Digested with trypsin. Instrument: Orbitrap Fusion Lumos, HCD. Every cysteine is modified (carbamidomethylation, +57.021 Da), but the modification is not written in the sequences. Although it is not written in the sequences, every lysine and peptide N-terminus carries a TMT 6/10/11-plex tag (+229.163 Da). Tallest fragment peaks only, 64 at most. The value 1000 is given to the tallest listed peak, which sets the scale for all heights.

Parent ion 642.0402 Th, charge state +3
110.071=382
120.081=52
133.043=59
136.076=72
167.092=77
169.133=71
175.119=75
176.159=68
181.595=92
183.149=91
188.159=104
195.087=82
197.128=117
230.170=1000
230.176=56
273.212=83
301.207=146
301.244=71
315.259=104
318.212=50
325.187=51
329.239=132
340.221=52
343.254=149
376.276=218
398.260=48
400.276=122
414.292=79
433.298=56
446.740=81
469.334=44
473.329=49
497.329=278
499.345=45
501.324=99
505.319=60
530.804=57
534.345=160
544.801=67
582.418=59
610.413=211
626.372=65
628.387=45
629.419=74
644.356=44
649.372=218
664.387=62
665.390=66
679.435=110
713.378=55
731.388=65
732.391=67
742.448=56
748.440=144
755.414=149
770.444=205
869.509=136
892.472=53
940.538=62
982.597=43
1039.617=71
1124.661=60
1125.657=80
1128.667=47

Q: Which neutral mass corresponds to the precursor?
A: Taking the proton mass 1.00728 off the m/z and then multiplying by 3 gives 1923.099 Da.

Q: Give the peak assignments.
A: 376.28: y1 +K; 433.30: y2 +G; 534.35: y3 +T; 649.37: y4 +D; 325.19: y4²⁺; 748.44: y5 +V; 301.21: b1 +A; 398.26: b2 +P; 497.33: b3 +V; 610.41: b4 +I; 770.44: b5 +C; 869.51: b6 +V; 982.60: b7 +L; 1039.62: b8 +G; 755.41: y12-NH3²⁺; 273.21: a1; 469.33: a3; 582.42: a4; 742.45: a5; 110.07: imm. H; 133.04: imm. C(cam); 230.17: intact tag

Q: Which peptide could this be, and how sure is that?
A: APVICVLGHVDTGK
Confidence in the match: high

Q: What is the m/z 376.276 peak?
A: The signal at m/z 376.276 is annotated y1: the last residue (K), charge 1+.

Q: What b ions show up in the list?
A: b1, b2, b3, b4, b5, b6, b7 and b8.